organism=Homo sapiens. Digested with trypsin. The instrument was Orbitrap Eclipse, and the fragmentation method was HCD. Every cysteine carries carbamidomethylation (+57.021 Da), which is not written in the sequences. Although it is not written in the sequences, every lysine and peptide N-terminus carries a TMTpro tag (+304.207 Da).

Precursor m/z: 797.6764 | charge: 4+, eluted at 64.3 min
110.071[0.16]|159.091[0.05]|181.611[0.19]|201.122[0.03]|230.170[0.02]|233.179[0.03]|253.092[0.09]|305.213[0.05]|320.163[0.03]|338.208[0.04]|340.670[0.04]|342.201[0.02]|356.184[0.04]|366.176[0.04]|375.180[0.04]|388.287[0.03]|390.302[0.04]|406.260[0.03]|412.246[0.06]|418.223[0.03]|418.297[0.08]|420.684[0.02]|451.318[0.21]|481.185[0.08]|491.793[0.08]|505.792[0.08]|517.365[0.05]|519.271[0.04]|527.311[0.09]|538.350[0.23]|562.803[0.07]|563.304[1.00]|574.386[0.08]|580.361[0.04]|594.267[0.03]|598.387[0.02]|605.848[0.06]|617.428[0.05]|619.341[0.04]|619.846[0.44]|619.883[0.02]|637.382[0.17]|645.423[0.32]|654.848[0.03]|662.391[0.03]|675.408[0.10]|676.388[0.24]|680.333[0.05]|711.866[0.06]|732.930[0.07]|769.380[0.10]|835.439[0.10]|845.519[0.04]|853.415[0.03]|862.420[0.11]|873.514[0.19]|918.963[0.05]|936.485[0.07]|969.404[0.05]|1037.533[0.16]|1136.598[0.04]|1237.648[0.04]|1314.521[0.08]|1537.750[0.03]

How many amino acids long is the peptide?
Length: 23 residues.

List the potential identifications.
IVGAPMHDLLLWN[+0.9840]NATVTTCHSK
Conf.: 85%
Other contenders: IVGAPMHDLLLWNN[+0.9840]ATVTTCHSK (15%)

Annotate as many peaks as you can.
563.30 -> b8++ | 619.85 -> b9++ | 645.42 -> b4 | 676.39 -> b10++ | 538.35 -> y2 | 451.32 -> y1 | 873.51 -> b6 | 110.07 -> Imm-H | 1037.53 -> y6 | 862.42 -> y12++ | 675.41 -> y3 | 835.44 -> y4 | 769.38 -> y11++ | 253.09 -> HD internal | 574.39 -> b3 | 418.30 -> b1 | 505.79 -> b7++ | 481.19 -> PMHD internal | 732.93 -> b11++ | 936.49 -> y5 | 711.87 -> y10++ | 305.21 -> tag ion | 159.09 -> Imm-W | 918.96 -> y13++ | 617.43 -> a4 | 517.37 -> b2 | 338.21 -> y3++ | 1237.65 -> y8 | 366.18 -> HDL internal | 1136.60 -> y7 | 519.27 -> y6++ | 845.52 -> a6 | 390.30 -> a1 | 418.22 -> y4++ | 1537.75 -> y11 | 654.85 -> y9++ | 853.42 -> y12-H2O++ | 201.12 -> TV internal | 594.27 -> PMHDL internal | 342.20 -> DLL internal

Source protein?
C-1-tetrahydrofolate synthase, cytoplasmic (MTHFD1, P11586), residues 176 to 198.

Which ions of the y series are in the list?
y1, y2, y3, y4, y5, y6, y7, y8, y9, y10, y11, y12 and y13.

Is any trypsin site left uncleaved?
Count: 0.

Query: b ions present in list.
b1, b2, b3, b4, b6, b7, b8, b9, b10 and b11.